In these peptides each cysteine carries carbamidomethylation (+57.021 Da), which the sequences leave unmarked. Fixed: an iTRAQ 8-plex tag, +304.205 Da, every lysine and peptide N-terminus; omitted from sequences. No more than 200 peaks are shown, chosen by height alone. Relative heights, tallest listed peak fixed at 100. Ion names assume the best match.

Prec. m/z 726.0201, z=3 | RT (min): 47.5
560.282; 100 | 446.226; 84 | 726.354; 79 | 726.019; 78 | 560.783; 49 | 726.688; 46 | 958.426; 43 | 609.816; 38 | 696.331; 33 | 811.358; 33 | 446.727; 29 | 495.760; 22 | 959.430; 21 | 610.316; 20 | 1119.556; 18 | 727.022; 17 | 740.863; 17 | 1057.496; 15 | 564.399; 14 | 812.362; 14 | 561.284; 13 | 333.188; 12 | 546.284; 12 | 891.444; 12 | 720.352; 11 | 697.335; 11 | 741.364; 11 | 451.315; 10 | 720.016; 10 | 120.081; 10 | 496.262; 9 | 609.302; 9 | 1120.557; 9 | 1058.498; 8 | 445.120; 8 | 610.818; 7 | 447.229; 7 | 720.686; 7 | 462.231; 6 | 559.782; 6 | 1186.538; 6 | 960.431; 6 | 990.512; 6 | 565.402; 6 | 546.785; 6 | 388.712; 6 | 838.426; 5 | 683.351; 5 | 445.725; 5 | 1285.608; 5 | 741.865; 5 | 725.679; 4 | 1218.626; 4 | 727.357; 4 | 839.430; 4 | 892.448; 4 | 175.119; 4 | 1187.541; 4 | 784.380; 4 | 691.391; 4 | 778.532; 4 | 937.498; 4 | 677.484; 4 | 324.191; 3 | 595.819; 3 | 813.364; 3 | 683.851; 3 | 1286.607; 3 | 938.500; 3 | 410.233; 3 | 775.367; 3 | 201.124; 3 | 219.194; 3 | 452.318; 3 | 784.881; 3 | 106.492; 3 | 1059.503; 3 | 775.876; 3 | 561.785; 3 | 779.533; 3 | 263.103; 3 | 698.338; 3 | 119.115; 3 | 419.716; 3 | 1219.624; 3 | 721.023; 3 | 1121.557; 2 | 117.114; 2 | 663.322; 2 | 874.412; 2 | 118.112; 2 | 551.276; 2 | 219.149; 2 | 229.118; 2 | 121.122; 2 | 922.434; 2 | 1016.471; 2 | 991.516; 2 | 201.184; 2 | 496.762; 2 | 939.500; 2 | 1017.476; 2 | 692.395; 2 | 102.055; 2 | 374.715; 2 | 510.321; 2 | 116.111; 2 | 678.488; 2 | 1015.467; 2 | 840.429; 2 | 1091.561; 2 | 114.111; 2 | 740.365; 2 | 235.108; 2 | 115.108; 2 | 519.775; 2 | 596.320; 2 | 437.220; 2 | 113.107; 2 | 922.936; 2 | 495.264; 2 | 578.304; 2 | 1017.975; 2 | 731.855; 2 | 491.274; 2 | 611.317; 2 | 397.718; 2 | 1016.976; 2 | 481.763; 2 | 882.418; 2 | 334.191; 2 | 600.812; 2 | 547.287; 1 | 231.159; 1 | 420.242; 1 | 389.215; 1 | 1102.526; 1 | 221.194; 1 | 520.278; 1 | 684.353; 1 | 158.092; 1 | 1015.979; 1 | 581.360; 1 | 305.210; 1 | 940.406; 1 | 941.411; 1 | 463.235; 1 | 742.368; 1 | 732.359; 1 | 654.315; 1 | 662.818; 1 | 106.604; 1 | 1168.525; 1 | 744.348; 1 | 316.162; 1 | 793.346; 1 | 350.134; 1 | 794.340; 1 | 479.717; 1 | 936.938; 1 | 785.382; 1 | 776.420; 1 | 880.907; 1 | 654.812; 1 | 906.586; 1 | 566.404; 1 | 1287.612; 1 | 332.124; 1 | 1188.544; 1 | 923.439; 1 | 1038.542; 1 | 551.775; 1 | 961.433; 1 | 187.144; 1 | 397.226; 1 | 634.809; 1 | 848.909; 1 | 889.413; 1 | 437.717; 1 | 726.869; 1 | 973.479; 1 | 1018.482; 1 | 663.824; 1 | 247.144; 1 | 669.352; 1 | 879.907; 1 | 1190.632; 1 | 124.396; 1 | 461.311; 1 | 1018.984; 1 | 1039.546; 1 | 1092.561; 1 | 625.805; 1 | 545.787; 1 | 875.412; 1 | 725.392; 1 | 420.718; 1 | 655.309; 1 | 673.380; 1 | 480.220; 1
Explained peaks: y1 175.119, y3 333.188, y4 462.231, y5 609.302, y6 696.331, y7 811.358, y8 958.426, y8(2+) 479.717, y9 1057.496, y10 1186.538, y11 1285.608, b1 461.311, b1(2+) 231.159, b3(2+) 324.191, b4 776.420, b4(2+) 388.712, b5 891.444, b5(2+) 446.226, b6 990.512, b6(2+) 495.760, b7 1119.556, b7(2+) 560.282, b8 1218.626, b8(2+) 609.816, b9(2+) 683.351, b10(2+) 740.863, b11(2+) 784.380, b13(2+) 922.434, y1-NH3 158.092, y3-NH3 316.162, y7-H2O 793.346, y8-H2O 940.406, y10-H2O 1168.525, b5-NH3 874.412, b5-H2O(2+) 437.220, b6-NH3 973.479, b7-NH3 1102.526, b7-H2O(2+) 551.276, b8-H2O(2+) 600.812, b10-H2O(2+) 731.855, b11-H2O(2+) 775.367, b12-H2O(2+) 848.909, a7 1091.561, a8 1190.632, prec-H2O(3+) 720.016, prec(3+) 726.019, VE-CO internal 201.124, VF-CO internal 219.149, VE internal 229.118, SF internal 235.108, VF internal 247.144, FD internal 263.103, FDS-H2O internal 332.124, FDS internal 350.134, imm E 102.055, cleaved tag 305.210, reporter 113.107, reporter 114.111, reporter 115.108, reporter 116.111, reporter 117.114, reporter 118.112, reporter 119.115, reporter 121.122, y3 isotope 334.191, b4(2+) isotope 389.215, b5-H2O(2+) isotope 437.717, b5(2+) isotope 446.727, b5(2+) 2nd isotope 447.229, y4 isotope 463.235, y8(2+) isotope 480.220, b6(2+) isotope 496.262, b6(2+) 2nd isotope 496.762, b7-H2O(2+) isotope 551.775, b7(2+) isotope 560.783, b7(2+) 2nd isotope 561.284, b7(2+) 3rd isotope 561.785, b8(2+) isotope 610.316, b8(2+) 2nd isotope 610.818, b8(2+) 3rd isotope 611.317, b9(2+) isotope 683.851, b9(2+) 2nd isotope 684.353, y6 isotope 697.335, y6 2nd isotope 698.338, prec-H2O(3+) isotope 720.352, prec-H2O(3+) 2nd isotope 720.686, prec-H2O(3+) 3rd isotope 721.023, prec(3+) isotope 726.354, prec(3+) 2nd isotope 726.688, prec(3+) 3rd isotope 727.022, b10-H2O(2+) isotope 732.359, b10(2+) isotope 741.364, b10(2+) 2nd isotope 741.865, b10(2+) 3rd isotope 742.368, b11-H2O(2+) isotope 775.876, b11(2+) isotope 784.881, b11(2+) 2nd isotope 785.382, y7-H2O isotope 794.340, y7 isotope 812.362, y7 2nd isotope 813.364, b5-NH3 isotope 875.412, b5 isotope 892.448, b13(2+) isotope 922.936, b13(2+) 2nd isotope 923.439, y8-H2O isotope 941.411, y8 isotope 959.430, y8 2nd isotope 960.431, y8 3rd isotope 961.433, b6 isotope 991.516, y9 isotope 1058.498, y9 2nd isotope 1059.503, a7 isotope 1092.561, b7 isotope 1120.557, b7 2nd isotope 1121.557, y10 isotope 1187.541, y10 2nd isotope 1188.544, b8 isotope 1219.624, y11 isotope 1286.607, y11 2nd isotope 1287.612
Likeliest peptide: RGEEDVEVFDSFEGTR (0.99)
Modified residues: only the fixed ones; Error: -0.1 ppm; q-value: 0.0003

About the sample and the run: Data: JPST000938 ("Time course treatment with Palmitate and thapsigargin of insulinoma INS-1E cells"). Species sampled: Rattus rattus. Experimental condition: material: INS-1E insulinoma cells; strain: INS-1E. Protein digestion was performed with trypsin. MS2 spectra: HCD, acquired on LTQ Orbitrap Velos.